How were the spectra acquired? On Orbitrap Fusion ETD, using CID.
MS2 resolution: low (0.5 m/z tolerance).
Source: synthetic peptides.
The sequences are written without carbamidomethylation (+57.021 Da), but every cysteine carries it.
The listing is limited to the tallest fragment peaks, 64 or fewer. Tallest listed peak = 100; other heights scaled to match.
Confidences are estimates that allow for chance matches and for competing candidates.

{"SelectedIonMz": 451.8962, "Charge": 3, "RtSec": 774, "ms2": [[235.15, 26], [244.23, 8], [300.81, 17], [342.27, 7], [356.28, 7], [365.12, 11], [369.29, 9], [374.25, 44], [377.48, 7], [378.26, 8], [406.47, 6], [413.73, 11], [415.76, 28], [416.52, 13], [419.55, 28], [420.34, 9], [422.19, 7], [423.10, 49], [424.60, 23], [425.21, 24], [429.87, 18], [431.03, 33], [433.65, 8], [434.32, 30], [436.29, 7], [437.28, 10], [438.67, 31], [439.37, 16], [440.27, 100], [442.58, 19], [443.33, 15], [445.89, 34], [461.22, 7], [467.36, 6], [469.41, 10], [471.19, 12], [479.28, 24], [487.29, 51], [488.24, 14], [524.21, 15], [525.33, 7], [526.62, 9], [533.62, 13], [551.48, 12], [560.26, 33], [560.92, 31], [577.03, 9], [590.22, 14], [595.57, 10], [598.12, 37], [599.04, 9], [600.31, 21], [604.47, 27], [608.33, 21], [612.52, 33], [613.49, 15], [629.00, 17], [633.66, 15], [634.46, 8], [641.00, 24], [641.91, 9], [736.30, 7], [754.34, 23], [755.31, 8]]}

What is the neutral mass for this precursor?
(m/z − 1.00728) × 3 = 1352.667 Da.

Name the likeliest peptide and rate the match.
PHSSDTELPKDK - secure, 99%

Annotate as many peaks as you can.
y4 487.29
y10^3 374.25
parent-H2O^3 445.89
y10^2 560.26
b8^2 434.32
y7^2 415.76
b11^2 604.47
b2 235.15
b7 754.34
y5 600.31
y11^2 629.00
b5 524.21
y4 isotope 488.24
y6^2 or b10^3 365.12
b7 isotope 755.31
b7-H2O 736.30
y6-H2O^2 356.28
b5 isotope 525.33